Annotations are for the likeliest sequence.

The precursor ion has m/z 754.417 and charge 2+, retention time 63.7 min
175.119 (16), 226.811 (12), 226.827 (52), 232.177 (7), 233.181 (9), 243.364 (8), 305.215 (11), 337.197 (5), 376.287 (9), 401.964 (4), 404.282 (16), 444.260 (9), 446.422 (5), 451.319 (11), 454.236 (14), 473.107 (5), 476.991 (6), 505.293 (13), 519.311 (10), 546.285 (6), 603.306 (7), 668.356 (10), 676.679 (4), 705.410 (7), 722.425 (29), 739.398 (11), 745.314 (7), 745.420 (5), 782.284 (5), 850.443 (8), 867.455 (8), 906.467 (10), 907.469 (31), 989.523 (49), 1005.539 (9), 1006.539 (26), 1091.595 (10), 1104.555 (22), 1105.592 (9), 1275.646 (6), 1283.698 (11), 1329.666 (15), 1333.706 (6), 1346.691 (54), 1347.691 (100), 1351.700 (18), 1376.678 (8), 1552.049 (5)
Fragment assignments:
y1: 175.119
y4: 546.285
y5: 603.306
y9: 989.523
y10: 1104.555
b1: 404.282
b2: 519.311
b4: 705.410
b8: 1091.595
b10: 1333.706
a1: 376.287
parent-H2O++: 745.420
tag ion: 305.215
Shortlist:
1. [TMTpro]-VDSVSLGEIER | 0.99
Modifications: a TMTpro tag on the N-terminus | Elemental formula: C58[13C]7H111N15[15N]2O23 | Matched intensity: 24% | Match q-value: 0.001 | Residues the ladder does not order: S3-V4, S5-L6, I9-E10

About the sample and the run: Enzyme: trypsin. Measured on Orbitrap Fusion Lumos.